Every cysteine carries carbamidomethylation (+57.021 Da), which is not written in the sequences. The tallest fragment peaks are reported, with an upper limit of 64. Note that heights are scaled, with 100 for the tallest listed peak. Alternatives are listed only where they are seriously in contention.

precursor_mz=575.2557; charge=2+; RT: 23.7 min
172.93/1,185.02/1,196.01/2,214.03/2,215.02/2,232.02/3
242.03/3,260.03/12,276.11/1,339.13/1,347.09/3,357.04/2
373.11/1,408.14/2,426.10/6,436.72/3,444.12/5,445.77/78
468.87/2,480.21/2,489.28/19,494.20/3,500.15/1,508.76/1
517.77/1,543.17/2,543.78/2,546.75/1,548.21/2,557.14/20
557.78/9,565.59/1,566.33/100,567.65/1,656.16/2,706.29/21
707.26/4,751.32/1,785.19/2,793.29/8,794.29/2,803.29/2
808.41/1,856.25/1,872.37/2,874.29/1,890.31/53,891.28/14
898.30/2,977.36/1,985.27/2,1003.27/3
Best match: N(deam)GSPSPDFAEK, 0.99
Modified residues: deamidation on N1
Formula: C49H72N12O20
Theoretical neutral mass: 1148.4986 Da
Neutral mass: 1148.497 Da
Order not shown by the fragments: N1-G2, P6-D7
Peak assignments:
172.93/1 n/a,185.02/1 n/a,196.01/2 n/a,214.03/2 n/a,215.02/2 n/a,232.02/3 a3
242.03/3 b3-H2O,260.03/12 b3,276.11/1 y2,339.13/1 n/a,347.09/3 y3,357.04/2 n/a
373.11/1 n/a,408.14/2 n/a,426.10/6 b5-H2O,436.72/3 y8-H2O++,444.12/5 b5,445.77/78 y8++
468.87/2 n/a,480.21/2 n/a,489.28/19 y9++,494.20/3 y4,500.15/1 n/a,508.76/1 n/a
517.77/1 n/a,543.17/2 n/a,543.78/2 n/a,546.75/1 n/a,548.21/2 n/a,557.14/20 n/a
557.78/9 n/a,565.59/1 n/a,566.33/100 parent-H2O++,567.65/1 n/a,656.16/2 n/a,706.29/21 y6
707.26/4 y6 isotope,751.32/1 n/a,785.19/2 n/a,793.29/8 y7,794.29/2 y7 isotope,803.29/2 b8
808.41/1 n/a,856.25/1 n/a,872.37/2 n/a,874.29/1 n/a,890.31/53 y8,891.28/14 y8 isotope
898.30/2 n/a,977.36/1 n/a,985.27/2 n/a,1003.27/3 b10

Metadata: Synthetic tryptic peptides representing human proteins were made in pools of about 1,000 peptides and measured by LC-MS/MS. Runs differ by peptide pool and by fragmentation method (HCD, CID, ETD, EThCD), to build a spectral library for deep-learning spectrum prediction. Conditions of this sample: run type: standard; material: synthetic tryptic peptide pool. The fragmentation method was CID, and the measurements were made on Orbitrap Fusion ETD. MS2 resolution: low (0.5 m/z tolerance). These are synthetic peptides, not a digest.